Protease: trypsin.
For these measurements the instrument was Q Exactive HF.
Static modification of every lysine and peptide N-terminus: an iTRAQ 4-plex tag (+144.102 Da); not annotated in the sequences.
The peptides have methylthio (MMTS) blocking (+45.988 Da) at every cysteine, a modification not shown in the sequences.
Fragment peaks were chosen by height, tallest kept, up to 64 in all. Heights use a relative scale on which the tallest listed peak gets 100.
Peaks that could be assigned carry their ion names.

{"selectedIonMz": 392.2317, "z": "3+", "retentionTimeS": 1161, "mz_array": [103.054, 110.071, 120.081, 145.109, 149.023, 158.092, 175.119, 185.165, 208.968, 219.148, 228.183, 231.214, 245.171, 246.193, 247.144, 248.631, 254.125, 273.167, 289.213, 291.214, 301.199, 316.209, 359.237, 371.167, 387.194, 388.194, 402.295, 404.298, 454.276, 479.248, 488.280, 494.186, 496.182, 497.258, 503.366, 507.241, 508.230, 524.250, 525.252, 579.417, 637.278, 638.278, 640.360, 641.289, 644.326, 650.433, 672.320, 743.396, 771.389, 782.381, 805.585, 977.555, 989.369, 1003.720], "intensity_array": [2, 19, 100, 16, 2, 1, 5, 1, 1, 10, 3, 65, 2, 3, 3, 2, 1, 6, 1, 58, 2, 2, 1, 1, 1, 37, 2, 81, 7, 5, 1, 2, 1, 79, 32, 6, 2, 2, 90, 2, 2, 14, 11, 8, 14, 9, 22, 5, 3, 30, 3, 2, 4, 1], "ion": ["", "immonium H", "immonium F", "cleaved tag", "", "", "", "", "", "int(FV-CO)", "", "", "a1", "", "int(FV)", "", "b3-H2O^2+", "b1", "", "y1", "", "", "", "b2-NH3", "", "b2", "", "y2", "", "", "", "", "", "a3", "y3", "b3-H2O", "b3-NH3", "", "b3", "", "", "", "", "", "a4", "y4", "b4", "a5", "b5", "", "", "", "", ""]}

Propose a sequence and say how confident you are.
QDHFVLK
Confidence: 99%

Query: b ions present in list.
b1, b2, b3, b4 and b5.

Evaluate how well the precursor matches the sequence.
The m/z calculates to 392.2323, so the error is -1.5 ppm.

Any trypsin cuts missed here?
No missed cleavages.

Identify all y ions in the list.
y1, y2, y3 and y4.